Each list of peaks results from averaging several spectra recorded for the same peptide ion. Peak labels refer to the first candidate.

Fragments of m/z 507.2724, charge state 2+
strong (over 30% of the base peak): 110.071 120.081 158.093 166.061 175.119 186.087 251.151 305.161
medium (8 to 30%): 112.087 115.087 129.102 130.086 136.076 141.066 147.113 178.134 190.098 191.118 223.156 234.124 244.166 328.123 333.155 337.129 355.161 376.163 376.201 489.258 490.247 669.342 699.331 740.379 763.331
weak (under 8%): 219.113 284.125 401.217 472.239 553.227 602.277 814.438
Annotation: y1 at 175.119, y3 at 401.217, y7 at 814.438, y1-NH3 at 158.093, y6-NH3 at 740.379, immonium R-NH3 at 112.087
Likeliest peptide: QAGVEKPER
Match confidence: 90%
Modifications: none
Monoisotopic mass: 1012.5302 Da
Intensity explained: 20%
Bond coverage: 3 of 8
Protein match: Glutathione-regulated potassium-efflux system protein KefC (kefC, P03819)
Residues whose order the peaks leave open: Q1-A2, G3-K6, P7-E8

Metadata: Organism(s): Escherichia coli. Note that fragmentation was by HCD.